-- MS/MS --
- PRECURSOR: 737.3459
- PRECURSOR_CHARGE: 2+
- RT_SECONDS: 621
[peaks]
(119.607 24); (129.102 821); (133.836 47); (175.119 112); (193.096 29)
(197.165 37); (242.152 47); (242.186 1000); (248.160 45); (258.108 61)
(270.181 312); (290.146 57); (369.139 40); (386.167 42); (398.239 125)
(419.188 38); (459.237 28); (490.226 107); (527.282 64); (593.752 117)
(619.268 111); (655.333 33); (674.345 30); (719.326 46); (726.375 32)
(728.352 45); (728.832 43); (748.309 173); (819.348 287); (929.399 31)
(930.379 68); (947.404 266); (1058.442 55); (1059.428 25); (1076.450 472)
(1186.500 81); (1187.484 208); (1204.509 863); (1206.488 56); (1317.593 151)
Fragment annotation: 129.102 is a1; 175.119 is y1; 242.152 is internal LQ; 242.186 is a2; 258.108 is internal QE; 270.181 is b2; 290.146 is y2; 386.167 is internal QEQ; 398.239 is b3; 419.188 is y3; 490.226 is y4; 527.282 is b4; 593.752 is y10-H2O(2+); 619.268 is y5; 726.375 is b6; 728.832 is precursor-NH3(2+); 748.309 is y6; 819.348 is y7; 929.399 is y8-H2O; 930.379 is y8-NH3; 947.404 is y8; 1058.442 is y9-H2O; 1059.428 is y9-NH3; 1076.450 is y9; 1186.500 is y10-H2O; 1187.484 is y10-NH3; 1204.509 is y10; 1317.593 is y11
Rank 1: (+57.02)-VLQEQAEEAEDR - leaning
Neutral mass: 1472.677 Da

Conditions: Source organism: Scophthalmus maximus. Recorded for this sample: material: liver lipid droplets; time: 48 hours post-injection; treatment: PBS injection (control). Protein cleavage by trypsin. Instrument: Q Exactive HF, HCD.